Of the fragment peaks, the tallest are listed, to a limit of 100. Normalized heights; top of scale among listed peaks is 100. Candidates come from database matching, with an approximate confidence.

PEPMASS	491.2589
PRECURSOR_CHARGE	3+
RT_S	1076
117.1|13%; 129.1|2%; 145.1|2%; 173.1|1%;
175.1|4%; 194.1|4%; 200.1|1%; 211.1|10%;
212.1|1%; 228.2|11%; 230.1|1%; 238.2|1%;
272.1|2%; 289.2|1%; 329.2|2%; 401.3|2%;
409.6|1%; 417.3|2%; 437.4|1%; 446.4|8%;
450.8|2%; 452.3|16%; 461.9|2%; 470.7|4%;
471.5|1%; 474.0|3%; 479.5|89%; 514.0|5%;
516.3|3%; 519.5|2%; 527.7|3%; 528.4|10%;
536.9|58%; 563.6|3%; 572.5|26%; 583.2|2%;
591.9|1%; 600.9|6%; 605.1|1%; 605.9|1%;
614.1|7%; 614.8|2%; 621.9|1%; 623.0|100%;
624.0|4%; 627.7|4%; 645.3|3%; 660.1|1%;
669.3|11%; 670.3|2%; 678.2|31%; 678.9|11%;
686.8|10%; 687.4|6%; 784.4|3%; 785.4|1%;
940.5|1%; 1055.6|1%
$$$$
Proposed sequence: VQTADGVREVQNR
Reliability: 0.99
Other candidates: none found
Chemical formula: C59H102N22O22
Calculated monoisotopic mass: 1470.7539 Da
Cleavages seen: 11 of 12
Order not fixed by the main ion series: T3-A4
Identified fragments:
* 175.1 = y(1)
* 145.1 = y(2)²⁺
* 417.3 = y(3)
* 516.3 = y(4)
* 645.3 = y(5)
* 401.3 = y(6)²⁺
* 450.8 = y(7)²⁺
* 479.5 = y(8)²⁺
* 536.9 = y(9)²⁺
* 623.0 = y(11)²⁺
* 686.8 = y(12)²⁺
* 228.2 = b(2)
* 528.4 = b(10)²⁺
* 272.1 = y(2)-NH3
* 784.4 = y(6)-NH3
* 614.1 = y(11)-H2O²⁺
* 452.3 = y(12)-H2O³⁺
* 211.1 = b(2)-NH3
* 572.5 = y(10)²⁺ or b(6)
* 785.4 = y(6)-NH3 isotope

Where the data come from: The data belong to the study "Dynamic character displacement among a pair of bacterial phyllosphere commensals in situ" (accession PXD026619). Species in the dataset: Rhizobium sp. Leaf68 and Sphingomonas sp. Leaf257. The proteins were cleaved with trypsin. Spectra from Orbitrap Fusion, fragmentation method HCD. Expect fragment mass errors of up to 0.5 m/z.